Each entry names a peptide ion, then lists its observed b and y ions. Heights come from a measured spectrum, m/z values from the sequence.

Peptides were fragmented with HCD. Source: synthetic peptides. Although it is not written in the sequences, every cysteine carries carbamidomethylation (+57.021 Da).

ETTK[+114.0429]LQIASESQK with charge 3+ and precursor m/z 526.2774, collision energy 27
#1 147.113=300 y1
#2 231.098=400 b2
#3 275.171=300 y2
#4 289.643=200 y5(2+)
#5 325.161=500 y6(2+)
#6 344.187=500 b5(2+)
#7 362.203=1200 y3
#8 381.703=300 y7(2+)
#9 408.217=400 b6(2+)
#10 445.733=100 y8(2+)
#11 464.759=200 b7(2+)
#12 491.246=900 y4
#13 502.275=100 y9(2+)
#14 574.283=200 b4
#15 578.278=6401 y5
#16 623.344=400 y10(2+)
#17 649.315=10000 y6
#18 673.867=1000 y11(2+)
#19 687.367=400 b5
#20 724.391=200 y12(2+)
#21 762.399=5298 y7
#22 815.426=1300 b6
#23 890.458=700 y8
#24 928.510=100 b7
#25 1003.542=400 y9

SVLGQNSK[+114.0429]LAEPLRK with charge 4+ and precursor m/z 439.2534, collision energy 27
#1 147.113=1200 y1
#2 187.108=5000 b2
#3 257.179=2800 y4(2+)
#4 300.192=200 b3
#5 303.214=200 y2
#6 321.700=200 y5(2+)
#7 357.213=900 b4
#8 413.761=1100 y7(2+)
#9 416.298=500 y3
#10 466.600=600 y11(3+)
#11 485.607=1700 y12(3+)
#12 513.351=9302 y4
#13 523.302=5801 y13(3+)
#14 534.830=800 y8(2+)
#15 578.346=2200 y9(2+)
#16 635.367=4600 y10(2+)
#17 642.393=3401 y5
#18 699.397=2200 y11(2+)
#19 713.430=4299 y6
#20 727.907=10000 y12(2+)
#21 826.515=1700 y7
#22 1155.684=200 y9

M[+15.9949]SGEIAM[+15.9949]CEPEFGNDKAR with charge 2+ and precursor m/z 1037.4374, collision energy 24
#1 175.119=1300 y1
#2 235.075=500 b2
#3 246.156=1000 y2
#4 374.251=1899 y3
#5 421.139=2500 b4
#6 489.278=500 y4
#7 534.223=1801 b5
#8 605.260=800 b6
#9 660.342=1899 y6
#10 752.295=800 b7
#11 770.830=1700 y13(2+)
#12 807.411=2300 y7
#13 827.372=3301 y14(2+)
#14 912.326=700 b8
#15 920.404=3701 y16(2+)
#16 936.453=600 y8
#17 963.920=500 y17(2+)
#18 1033.506=10000 y9
#19 1041.369=3601 b9
#20 1162.549=2000 y10
#21 1267.464=700 b11
#22 1322.579=2200 y11
#23 1469.615=2400 y12
#24 1540.652=3401 y13
#25 1653.736=600 y14
#26 1700.624=600 b15

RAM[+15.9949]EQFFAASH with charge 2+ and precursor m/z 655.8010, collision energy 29
#1 156.077=10000 y1
#2 243.109=5898 y2
#3 314.146=1801 y3
#4 316.645=100 b5(2+)
#5 385.183=1100 y4
#6 390.179=600 b6(2+)
#7 463.713=800 b7(2+)
#8 499.232=1100 b8(2+)
#9 504.223=200 b4
#10 532.251=400 y5
#11 534.750=200 b9(2+)
#12 578.266=100 b10(2+)
#13 632.282=700 b5
#14 679.320=200 y6
#15 779.350=1200 b6
#16 926.419=900 b7
#17 997.456=1300 b8
#18 1068.493=2600 b9
#19 1155.525=3201 b10

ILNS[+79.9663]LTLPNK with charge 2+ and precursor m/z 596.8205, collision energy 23
#1 147.113=1200 y1
#2 227.175=4099 b2
#3 261.156=1000 y2
#4 341.218=1300 b3
#5 358.208=10000 y3
#6 471.293=2400 y4
#7 483.736=1000 y8(2+)
#8 540.278=1899 y9(2+)
#9 572.340=3000 y5
#10 685.424=900 y6
#11 722.348=1200 b6
#12 835.432=800 b7
#13 852.423=1100 y7
#14 966.466=4900 y8
#15 1079.550=700 y9

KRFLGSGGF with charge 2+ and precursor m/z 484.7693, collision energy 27
#1 166.086=10000 y1
#2 223.108=5000 y2
#3 280.129=1300 y3
#4 285.203=800 b2
#5 345.208=900 b6(2+)
#6 367.161=1100 y4
#7 373.719=1400 b7(2+)
#8 402.230=4500 b8(2+)
#9 424.183=900 y5
#10 432.272=400 b3
#11 537.267=400 y6
#12 545.356=2600 b4
#13 602.377=2300 b5
#14 684.335=200 y7
#15 689.409=2100 b6
#16 746.431=4700 b7
#17 803.452=7798 b8

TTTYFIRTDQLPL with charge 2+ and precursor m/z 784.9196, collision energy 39
#1 203.103=600 b2
#2 229.155=10000 y2
#3 304.150=100 b3
#4 342.239=200 y3
#5 467.214=200 b4
#6 614.304=300 b10(2+)
#7 633.348=500 y10(2+)
#8 842.473=300 y7
#9 883.467=200 b7
#10 955.557=300 y8
#11 1099.542=2800 b9
#12 1102.625=500 y9
#13 1227.600=1400 b10
#14 1265.689=300 y10
#15 1340.684=200 b11
#16 1366.737=300 y11

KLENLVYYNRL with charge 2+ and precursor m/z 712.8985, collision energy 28
#1 242.186=2750 b2
#2 288.203=500 y2
#3 371.229=3001 b3
#4 402.246=1625 y3
#5 485.272=750 b4
#6 565.309=3376 y4
#7 598.356=2251 b5
#8 647.351=1375 b10(2+)
#9 697.424=2625 b6
#10 728.373=10000 y5
#11 827.441=7625 y6
#12 860.488=625 b7
#13 940.525=2001 y7
#14 1023.551=250 b8
#15 1054.568=3001 y8
#16 1183.611=4252 y9
#17 1296.695=1126 y10

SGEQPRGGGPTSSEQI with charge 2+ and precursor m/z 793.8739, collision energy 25
#1 132.102=200 y1
#2 145.061=500 b2
#3 260.160=4500 y2
#4 274.103=1801 b3
#5 389.203=900 y3
#6 402.162=3101 b4
#7 476.235=900 y4
#8 512.744=400 b11(2+)
#9 556.260=600 b12(2+)
#10 563.267=700 y5
#11 593.297=1000 y12(2+)
#12 599.776=900 b13(2+)
#13 657.326=800 y13(2+)
#14 664.297=4600 b14(2+)
#15 712.337=300 b7
#16 721.847=400 y14(2+)
#17 728.327=10000 b15(2+)
#18 761.368=1500 y7
#19 769.359=1000 b8
#20 818.389=500 y8
#21 826.380=1700 b9
#22 875.411=200 y9
#23 923.433=200 b10
#24 932.432=300 y10
#25 1024.481=3799 b11
#26 1111.513=3799 b12
#27 1185.586=4399 y12
#28 1198.545=2700 b13
#29 1313.644=300 y13
#30 1327.587=6602 b14

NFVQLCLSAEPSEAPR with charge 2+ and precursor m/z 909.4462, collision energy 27
#1 175.119=200 y1
#2 262.119=4500 b2
#3 272.172=1500 y2
#4 343.209=1400 y3
#5 361.187=5498 b3
#6 472.228=300 y9(2+)
#7 489.246=2000 b4
#8 559.283=200 y5
#9 602.330=2300 b5
#10 608.785=100 y11(2+)
#11 656.336=9302 y6
#12 729.356=700 y13(2+)
#13 762.360=900 b6
#14 778.891=500 y14(2+)
#15 785.379=3501 y7
#16 856.416=4099 y8
#17 875.444=1000 b7
#18 943.448=8398 y9
#19 962.476=500 b8
#20 1033.514=400 b9
#21 1056.532=4800 y10
#22 1162.556=900 b10
#23 1216.563=10000 y11
#24 1329.647=6499 y12
#25 1457.705=5000 y13
#26 1556.774=1000 y14

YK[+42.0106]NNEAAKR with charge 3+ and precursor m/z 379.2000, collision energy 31
#1 175.119=10000 y1
#2 223.148=1100 y4(2+)
#3 303.214=3201 y2
#4 334.176=5698 b2
#5 374.251=9399 y3
#6 401.712=3899 y7(2+)
#7 445.288=9902 y4
#8 448.219=1400 b3
#9 486.765=3301 y8(2+)
#10 574.331=3501 y5
#11 688.374=3201 y6
#12 802.417=3201 y7

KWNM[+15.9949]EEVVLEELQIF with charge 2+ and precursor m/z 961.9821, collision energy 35
#1 166.086=2000 y1
#2 279.170=1600 y2
#3 407.229=300 y3
#4 429.224=200 b3
#5 467.210=1400 b7(2+)
#6 516.745=3301 b8(2+)
#7 573.287=1600 b9(2+)
#8 576.260=200 b4
#9 637.808=1300 b10(2+)
#10 702.329=400 b11(2+)
#11 705.302=600 b5
#12 834.345=1899 b6
#13 933.413=6699 b7
#14 1032.482=10000 b8
#15 1145.566=3101 b9
#16 1274.609=1300 b10
#17 1403.651=1400 b11
#18 1516.735=200 b12